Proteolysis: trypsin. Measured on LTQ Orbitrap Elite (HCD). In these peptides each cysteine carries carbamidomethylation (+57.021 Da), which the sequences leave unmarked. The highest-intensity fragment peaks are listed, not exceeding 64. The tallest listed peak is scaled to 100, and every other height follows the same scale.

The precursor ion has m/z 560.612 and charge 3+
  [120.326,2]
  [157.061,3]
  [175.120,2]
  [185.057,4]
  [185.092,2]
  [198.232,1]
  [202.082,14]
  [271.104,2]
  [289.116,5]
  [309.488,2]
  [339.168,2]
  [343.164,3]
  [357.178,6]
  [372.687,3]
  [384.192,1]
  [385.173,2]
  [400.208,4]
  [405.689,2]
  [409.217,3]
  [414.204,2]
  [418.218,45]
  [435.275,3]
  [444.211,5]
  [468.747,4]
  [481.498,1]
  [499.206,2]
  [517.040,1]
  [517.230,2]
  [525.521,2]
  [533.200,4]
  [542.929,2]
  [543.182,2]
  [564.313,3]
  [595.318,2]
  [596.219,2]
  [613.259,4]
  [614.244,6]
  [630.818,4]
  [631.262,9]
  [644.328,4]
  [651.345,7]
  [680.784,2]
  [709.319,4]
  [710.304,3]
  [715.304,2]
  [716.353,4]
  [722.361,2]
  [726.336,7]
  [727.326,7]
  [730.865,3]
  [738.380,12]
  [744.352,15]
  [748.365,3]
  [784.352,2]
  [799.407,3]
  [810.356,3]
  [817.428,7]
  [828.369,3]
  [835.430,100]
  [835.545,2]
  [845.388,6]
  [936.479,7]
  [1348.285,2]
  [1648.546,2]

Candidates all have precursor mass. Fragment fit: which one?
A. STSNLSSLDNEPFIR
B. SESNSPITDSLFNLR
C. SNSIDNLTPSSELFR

C (SNSIDNLTPSSELFR). Totals of matched b and y ions: 2 for A, 1 for B and 15 for C.

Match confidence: secure
Interpreted peaks: y7 at 835.430, y7^2 at 418.218, b7 at 744.352, b2 at 202.082, y6 at 738.380, b6 at 631.262, y7-H2O at 817.428, b7-NH3 at 727.326, y5 at 651.345, y8 at 936.479, b7-H2O at 726.336, b8 at 845.388, b6-NH3 at 614.244, DNLT internal at 444.211, b3 at 289.116, b6-H2O at 613.259, y8^2 at 468.747, a7 at 716.353, y11-H2O^2 at 630.818, b2-NH3 at 185.057, y7-H2O^2 at 409.217, IDN internal at 343.164, b8-NH3 at 828.369, y4 at 564.313, y13-H2O^2 at 730.865, y3 at 435.275, b3-H2O at 271.104, PS internal at 185.092, b5 at 517.230, b4-NH3 at 385.173, b5-H2O at 499.206, y1 at 175.120, b4-H2O at 384.192